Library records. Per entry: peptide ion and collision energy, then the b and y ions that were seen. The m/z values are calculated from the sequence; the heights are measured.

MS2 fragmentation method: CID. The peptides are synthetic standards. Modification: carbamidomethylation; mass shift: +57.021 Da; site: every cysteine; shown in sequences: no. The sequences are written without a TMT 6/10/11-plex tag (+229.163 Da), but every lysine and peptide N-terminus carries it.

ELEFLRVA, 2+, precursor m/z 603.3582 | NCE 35
345.22  20 "y_3"; 359.21  180 "b_1"; 458.31  20 "y_4"; 472.30  160 "b_2"; 509.30  999 "b_6^2";
558.83  160 "b_7^2"; 605.38  80 "y_5"; 734.42  70 "y_6"; 748.41  290 "b_4"; 847.50  180 "y_7";
861.49  140 "b_5"

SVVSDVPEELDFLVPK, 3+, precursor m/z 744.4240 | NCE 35
376.28  30 "y_1"; 473.33  999 "y_2"; 474.29  131 "y_6^2"; 515.34  20 "b_3"; 572.40  131 "y_3";
685.48  50 "y_4"; 717.40  20 "b_5"; 816.47  151 "b_6"; 832.55  10 "y_5"; 1399.72  30 "b_11"

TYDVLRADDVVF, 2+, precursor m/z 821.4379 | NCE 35
331.22  20 "b_1"; 489.28  60 "b_6^2"; 494.28  20 "b_2"; 524.80  20 "b_7^2"; 582.32  180 "b_8^2";
609.31  370 "b_3"; 639.83  999 "b_9^2"; 656.33  20 "y_11^2"; 689.36  350 "b_10^2"; 708.38  80 "b_4";
738.90  599 "b_11^2"; 934.50  20 "y_8"; 977.56  10 "b_6"; 1033.57  250 "y_9"; 1148.59  20 "y_10";
1278.65  20 "b_9"; 1311.66  30 "y_11"; 1377.72  20 "b_10"

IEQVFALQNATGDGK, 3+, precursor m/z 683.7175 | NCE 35
343.25  272 "b_1"; 376.28  242 "y_1"; 433.30  636 "y_2"; 446.24  61 "y_7^2"; 472.30  30 "b_2";
510.27  91 "y_8^2"; 548.32  454 "y_3"; 566.81  121 "y_9^2"; 600.36  61 "b_3"; 602.33  61 "y_10^2";
605.35  999 "y_4"; 699.42  242 "b_4"; 706.39  939 "y_5"; 777.43  242 "y_6"; 789.43  30 "y_13^2";
846.49  151 "b_5"; 853.95  61 "y_14^2"; 891.47  242 "y_7"; 917.53  424 "b_6"; 1019.53  30 "y_8";
1030.61  363 "b_7"; 1158.67  182 "b_8"; 1272.71  30 "b_9"

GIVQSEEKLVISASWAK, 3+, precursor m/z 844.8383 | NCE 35
287.19  40 "b_1"; 376.28  210 "y_1"; 400.28  90 "b_2"; 447.31  150 "y_2"; 499.34  80 "b_3";
602.37  40 "y_9^2"; 627.40  90 "b_4"; 633.39  150 "y_3"; 665.39  270 "b_8^2"; 714.43  60 "b_5";
720.42  250 "y_4"; 721.93  559 "b_9^2"; 771.47  999 "b_10^2"; 781.00  220 "y_10^2"; 791.46  260 "y_5";
828.01  440 "b_11^2"; 871.53  120 "b_12^2"; 878.49  350 "y_6"; 907.05  120 "b_13^2"; 910.04  30 "y_12^2";
950.56  260 "b_14^2"; 953.56  70 "y_13^2"; 972.52  150 "b_7"; 991.58  360 "y_7"; 1017.59  80 "y_14^2";
1043.60  50 "b_15^2"; 1067.12  90 "y_15^2"; 1079.12  100 "b_16^2"; 1090.65  140 "y_8"; 1123.66  30 "y_16^2";
1203.73  70 "y_9"; 1329.78  30 "b_8"; 1442.86  20 "b_9"; 1541.93  10 "b_10"

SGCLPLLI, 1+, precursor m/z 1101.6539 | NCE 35
358.27  10 "y_3"; 374.22  20 "b_2"; 455.32  10 "y_4"; 534.25  230 "b_3"; 647.34  509 "b_4";
744.39  60 "b_5"; 857.48  450 "b_6"; 970.56  999 "b_7"

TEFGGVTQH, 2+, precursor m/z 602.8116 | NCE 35
284.14  50 "y_2"; 299.65  10 "y_6^2"; 331.22  20 "b_1"; 385.18  160 "y_3"; 437.71  40 "y_8^2";
460.26  160 "b_2"; 484.25  40 "y_4"; 541.27  30 "y_5"; 598.29  10 "y_6"; 607.33  30 "b_3";
664.35  60 "b_4"; 721.37  210 "b_5"; 745.36  80 "y_7"; 820.44  549 "b_6"; 874.41  10 "y_8";
921.49  370 "b_7"; 1049.55  999 "b_8"

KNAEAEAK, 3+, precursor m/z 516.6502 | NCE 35
288.68  20 "y_3^2"; 294.22  60 "b_1^2"; 324.20  10 "y_4^2"; 351.24  210 "b_2^2"; 376.28  200 "y_1";
386.76  230 "b_3^2"; 388.72  10 "y_5^2"; 424.24  30 "y_6^2"; 447.31  400 "y_2"; 451.28  999 "b_4^2";
481.26  70 "y_7^2"; 486.80  360 "b_5^2"; 551.32  649 "b_6^2"; 576.36  230 "y_3"; 586.84  150 "b_7^2";
587.43  130 "b_1"; 647.39  460 "y_4"; 701.47  40 "b_2"; 772.51  20 "b_3"; 776.44  140 "y_5";
847.47  60 "y_6"; 901.55  40 "b_4"; 961.52  60 "y_7"; 972.59  30 "b_5"; 1101.63  30 "b_6";
1172.67  30 "b_7"

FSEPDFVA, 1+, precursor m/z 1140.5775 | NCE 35
377.24  110 "b_1"; 464.27  160 "b_2"; 548.27  50 "y_5"; 593.31  869 "b_3"; 690.37  40 "b_4";
805.39  999 "b_5"; 952.46  260 "b_6"; 1051.53  180 "b_7"

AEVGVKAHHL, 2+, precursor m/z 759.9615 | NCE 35
269.16  60 "y_2"; 301.21  50 "b_1"; 406.22  40 "y_3"; 430.25  180 "b_2"; 477.26  30 "y_4";
495.81  10 "y_7^2"; 521.84  40 "b_6^2"; 529.32  100 "b_3"; 545.34  30 "y_8^2"; 557.36  140 "b_7^2";
586.34  60 "b_4"; 609.86  60 "y_9^2"; 625.88  559 "b_8^2"; 685.41  110 "b_5"; 694.41  999 "b_9^2";
834.51  70 "y_5"; 933.58  40 "y_6"; 990.60  140 "y_7"; 1042.67  100 "b_6"; 1089.67  100 "y_8";
1113.70  80 "b_7"; 1218.72  40 "y_9"; 1250.76  100 "b_8"